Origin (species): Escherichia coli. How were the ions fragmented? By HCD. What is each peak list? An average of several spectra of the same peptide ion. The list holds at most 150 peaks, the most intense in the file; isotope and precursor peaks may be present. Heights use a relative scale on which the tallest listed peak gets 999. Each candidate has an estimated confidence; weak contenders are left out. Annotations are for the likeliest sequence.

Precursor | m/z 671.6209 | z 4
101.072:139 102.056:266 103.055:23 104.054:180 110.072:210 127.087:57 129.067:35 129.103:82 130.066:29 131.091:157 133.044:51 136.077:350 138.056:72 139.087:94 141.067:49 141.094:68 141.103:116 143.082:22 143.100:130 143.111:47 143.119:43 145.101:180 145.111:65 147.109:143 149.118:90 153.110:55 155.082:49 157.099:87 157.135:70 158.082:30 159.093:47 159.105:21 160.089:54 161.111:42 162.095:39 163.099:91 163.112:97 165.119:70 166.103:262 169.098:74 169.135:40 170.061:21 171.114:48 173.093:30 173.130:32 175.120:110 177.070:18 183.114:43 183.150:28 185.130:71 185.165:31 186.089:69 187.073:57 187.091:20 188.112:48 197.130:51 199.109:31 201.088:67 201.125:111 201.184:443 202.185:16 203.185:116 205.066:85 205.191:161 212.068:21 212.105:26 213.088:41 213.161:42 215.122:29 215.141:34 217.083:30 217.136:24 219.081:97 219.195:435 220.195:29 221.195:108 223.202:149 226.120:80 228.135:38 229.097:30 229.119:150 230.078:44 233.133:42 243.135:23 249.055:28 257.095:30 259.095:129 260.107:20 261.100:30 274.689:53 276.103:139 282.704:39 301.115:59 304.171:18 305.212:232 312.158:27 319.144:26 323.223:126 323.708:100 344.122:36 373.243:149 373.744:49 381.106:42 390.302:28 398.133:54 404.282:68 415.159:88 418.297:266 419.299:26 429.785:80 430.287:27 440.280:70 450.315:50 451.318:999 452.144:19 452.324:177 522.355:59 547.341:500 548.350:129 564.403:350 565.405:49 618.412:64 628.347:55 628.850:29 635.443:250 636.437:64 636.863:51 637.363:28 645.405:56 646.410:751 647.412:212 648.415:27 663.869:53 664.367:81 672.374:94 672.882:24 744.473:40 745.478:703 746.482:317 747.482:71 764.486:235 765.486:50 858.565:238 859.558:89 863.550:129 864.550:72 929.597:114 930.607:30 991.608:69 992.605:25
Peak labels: y1 = 451.318 | y2 = 564.403 | y2++ = 282.704 | y3 = 635.443 | y4 = 764.486 | y5 = 863.550 | y7 = 991.608 | b1 = 418.297 | b2 = 547.341 | b3 = 646.410 | b4 = 745.478 | b5 = 858.565 | b6 = 929.597 | y4-H2O = 746.482 | a1 = 390.302 | a3 = 618.412 | int GAV = 228.135 | int AM(ox)G = 276.103 | int NDA = 301.115 | int NND = 344.122 | int ANND = 415.159 | imm(E) = 102.056 | imm(M) = 104.054 | whole tag = 305.212 | b1 isotope = 419.299 | y1 isotope = 452.324 | b2 isotope = 548.350 | y2 isotope = 565.405 | y3 isotope = 636.437 | b3 isotope = 647.412 | b3 2nd isotope = 648.415 | y4-H2O isotope = 747.482 | y4 isotope = 765.486 | b5 isotope = 859.558 | y5 isotope = 864.550 | b6 isotope = 930.607 | y7 isotope = 992.605
Shortlist:
- (itraq8)-IEVVIANNDAMAM(ox)GAVEALK(itraq8), weak
- (itraq8)-IEVVIANNDAM(ox)AMGAVEALK(itraq8), weak
Protein: D-galactose/methyl-galactoside binding periplasmic protein MglB (mglB, P0AEE5); Protein positions: 227-246; Organism: Escherichia coli